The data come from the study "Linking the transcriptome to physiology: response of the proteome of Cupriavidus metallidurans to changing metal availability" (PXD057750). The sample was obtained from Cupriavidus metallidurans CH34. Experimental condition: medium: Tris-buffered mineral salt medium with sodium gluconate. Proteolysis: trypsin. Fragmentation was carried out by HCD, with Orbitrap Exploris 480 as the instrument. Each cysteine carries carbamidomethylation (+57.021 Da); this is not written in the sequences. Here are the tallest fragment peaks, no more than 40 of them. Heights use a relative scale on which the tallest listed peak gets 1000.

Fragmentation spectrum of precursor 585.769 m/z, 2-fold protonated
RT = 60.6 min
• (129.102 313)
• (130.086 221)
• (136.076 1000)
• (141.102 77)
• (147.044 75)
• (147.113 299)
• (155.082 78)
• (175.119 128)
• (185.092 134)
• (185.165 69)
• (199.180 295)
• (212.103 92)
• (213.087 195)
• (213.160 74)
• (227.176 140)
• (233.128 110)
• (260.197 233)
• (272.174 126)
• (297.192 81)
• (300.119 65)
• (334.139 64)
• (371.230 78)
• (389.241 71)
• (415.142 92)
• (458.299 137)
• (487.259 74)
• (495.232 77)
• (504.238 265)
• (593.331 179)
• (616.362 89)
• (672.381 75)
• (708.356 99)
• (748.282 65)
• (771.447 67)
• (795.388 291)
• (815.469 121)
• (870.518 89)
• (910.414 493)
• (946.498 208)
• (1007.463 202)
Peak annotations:
y1 147.113
y2 260.197
y3 389.241
y5 593.331
y6 708.356
y7 795.388
y8 910.414
y9 1007.463
y9²⁺ 504.238
y1-H2O 129.102
y1-NH3 130.086
y3-H2O 371.230
y9-H2O²⁺ 495.232
a2 233.128
int. PD-CO 185.092
int. PD 213.087
int. PDS 300.119
int. GFE 334.139
int. PDSN[Deamidated] 415.142
imm(Y) 136.076
Rank 1: YPDSN[Deamidated]GFELK
Match confidence: 99%
Lower-ranked matches: -
Modifications: deamidation on N5
Formula: C53H75N11O19
Theoretical neutral mass: 1169.5241 Da
Share of listed intensity explained: 67%
Species: Cupriavidus metallidurans
Order not fixed by the main ion series: G6-F7